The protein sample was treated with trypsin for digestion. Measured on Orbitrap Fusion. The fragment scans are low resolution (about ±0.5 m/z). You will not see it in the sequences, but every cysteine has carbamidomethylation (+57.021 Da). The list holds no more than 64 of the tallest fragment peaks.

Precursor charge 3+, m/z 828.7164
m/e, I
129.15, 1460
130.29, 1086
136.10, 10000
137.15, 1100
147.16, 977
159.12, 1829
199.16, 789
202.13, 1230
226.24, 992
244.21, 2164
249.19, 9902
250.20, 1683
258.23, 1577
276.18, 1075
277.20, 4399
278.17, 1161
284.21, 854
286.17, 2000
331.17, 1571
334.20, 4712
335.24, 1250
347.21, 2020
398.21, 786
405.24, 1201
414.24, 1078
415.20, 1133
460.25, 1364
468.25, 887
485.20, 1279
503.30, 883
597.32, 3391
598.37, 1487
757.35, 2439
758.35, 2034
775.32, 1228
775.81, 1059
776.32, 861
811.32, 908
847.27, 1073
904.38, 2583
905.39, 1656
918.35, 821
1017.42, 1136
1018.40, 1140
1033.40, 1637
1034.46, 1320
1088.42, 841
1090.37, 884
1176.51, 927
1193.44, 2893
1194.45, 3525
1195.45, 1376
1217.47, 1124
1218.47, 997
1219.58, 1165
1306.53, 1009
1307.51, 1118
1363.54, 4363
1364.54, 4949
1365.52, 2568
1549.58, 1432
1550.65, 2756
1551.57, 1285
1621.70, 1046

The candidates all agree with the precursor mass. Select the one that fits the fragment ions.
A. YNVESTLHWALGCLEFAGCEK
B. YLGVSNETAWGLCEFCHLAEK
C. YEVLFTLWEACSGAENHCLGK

The peptide is YLGVSNETAWGLCEFCHLAEK (B). Matched b and y ions stand at 3 for A, 16 for B and 2 for C.

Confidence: very high
Ions assigned:
  136.10 imm Y
  249.19 a2
  334.20 b3
  277.20 b2
  1363.54 y11
  597.32 y5
  1193.44 y9
  904.38 y7
  757.35 y6
  347.21 y3
  159.12 imm W
  905.39 y7 M+1
  1033.40 y8
  258.23 y2-H2O
  598.37 y5 M+1
  129.15 y1-H2O
  1549.58 y12
  460.25 y4
  1034.46 y8 M+1
  775.32 y12(2+)
  405.24 a4
  1017.42 y17-H2O(2+)
  415.20 b4-H2O
  276.18 y2
  847.27 b8-NH3
  1306.53 y10
  147.16 y1
  1176.51 y9-NH3
  811.32 y13(2+)
  468.25 b9(2+)
  918.35 b9-NH3